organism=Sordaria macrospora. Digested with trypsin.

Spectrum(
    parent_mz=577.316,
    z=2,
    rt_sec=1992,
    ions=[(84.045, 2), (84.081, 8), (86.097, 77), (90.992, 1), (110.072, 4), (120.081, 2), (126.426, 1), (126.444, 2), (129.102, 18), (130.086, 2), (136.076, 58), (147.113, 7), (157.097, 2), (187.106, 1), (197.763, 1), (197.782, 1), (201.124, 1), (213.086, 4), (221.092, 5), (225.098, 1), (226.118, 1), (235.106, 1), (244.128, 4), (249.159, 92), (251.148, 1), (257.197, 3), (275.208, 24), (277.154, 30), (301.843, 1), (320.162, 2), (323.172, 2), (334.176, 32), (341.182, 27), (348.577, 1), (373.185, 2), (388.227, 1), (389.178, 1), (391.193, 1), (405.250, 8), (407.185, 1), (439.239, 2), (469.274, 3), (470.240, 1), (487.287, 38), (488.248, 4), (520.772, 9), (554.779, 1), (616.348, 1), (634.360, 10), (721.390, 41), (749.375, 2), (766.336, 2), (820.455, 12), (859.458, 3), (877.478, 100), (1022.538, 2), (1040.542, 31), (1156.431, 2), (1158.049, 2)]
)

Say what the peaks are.
147.113: y1+ +K; 275.208: y2+ +K; 487.287: y4+ +PD; 634.360: y5+ +F; 721.390: y6+ +S; 820.455: y7+ +V; 877.478: y8+ +G; 439.239: y8++; 1040.542: y9+ +Y; 520.772: y9++; 277.154: b2+ +IY; 334.176: b3+ +G; 129.102: y1-H2O+; 130.086: y1-NH3+; 257.197: y2-H2O+; 469.274: y4-H2O+; 616.348: y5-H2O+; 859.458: y8-H2O+; 1022.538: y9-H2O+; 249.159: a2+; 157.097: int GV; 187.106: int VS; 213.086: int PD; 221.092: int YG; 235.106: int SF; 244.128: int DK; 320.162: int YGV; 341.182: int PDK; 488.248: int FPDK; 84.081: K-NH3 immonium; 86.097: L/I immonium; 120.081: F immonium; 136.076: Y immonium

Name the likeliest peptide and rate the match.
#1 IYGVSFPDKK [very strong]

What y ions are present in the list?
y1, y2, y4, y5, y6, y7, y8 and y9.

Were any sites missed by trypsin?
1; cleavage was missed after K9.

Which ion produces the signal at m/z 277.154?
It is b2+ at m/z 277.154: the first 2 residues (IY), charge 1+.

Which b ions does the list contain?
b2 and b3.